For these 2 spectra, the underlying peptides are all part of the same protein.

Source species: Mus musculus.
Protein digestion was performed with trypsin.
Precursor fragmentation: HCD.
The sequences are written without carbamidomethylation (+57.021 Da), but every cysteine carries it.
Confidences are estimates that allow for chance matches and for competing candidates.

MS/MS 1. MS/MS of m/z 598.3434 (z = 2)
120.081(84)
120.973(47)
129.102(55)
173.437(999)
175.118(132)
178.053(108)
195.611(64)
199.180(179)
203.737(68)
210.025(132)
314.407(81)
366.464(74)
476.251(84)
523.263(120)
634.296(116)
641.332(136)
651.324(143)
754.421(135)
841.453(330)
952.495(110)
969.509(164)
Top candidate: LLQSLESLHR
Chance of being right: 99%
Assignments:
- y(1), 175.118
- y(5), 641.332
- y(6), 754.421
- y(7), 841.453
- y(8), 969.509
- y(8)-NH3, 952.495
- y(8)-H2O(2+), 476.251
- a(2), 199.180

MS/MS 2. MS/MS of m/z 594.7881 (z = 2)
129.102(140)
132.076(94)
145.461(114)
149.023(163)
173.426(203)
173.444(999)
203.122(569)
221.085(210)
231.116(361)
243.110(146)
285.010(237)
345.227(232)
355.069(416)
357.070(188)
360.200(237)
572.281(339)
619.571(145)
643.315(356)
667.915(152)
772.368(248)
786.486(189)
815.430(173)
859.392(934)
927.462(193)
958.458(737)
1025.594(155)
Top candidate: MVVSEAPDGQR
Chance of being right: 99%
Assignments:
- y(3), 360.200
- y(5), 572.281
- y(6), 643.315
- y(7), 772.368
- y(8), 859.392
- y(9), 958.458
- b(2), 231.116
- a(2), 203.122

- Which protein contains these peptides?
  Oxysterol-binding protein (Osbpl7, A2A716).

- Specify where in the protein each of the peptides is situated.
  LLQSLESLHR (209-218), MVVSEAPDGQR (335-345).

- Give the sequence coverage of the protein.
  The protein has 837 residues and they cover 21 of them (3%).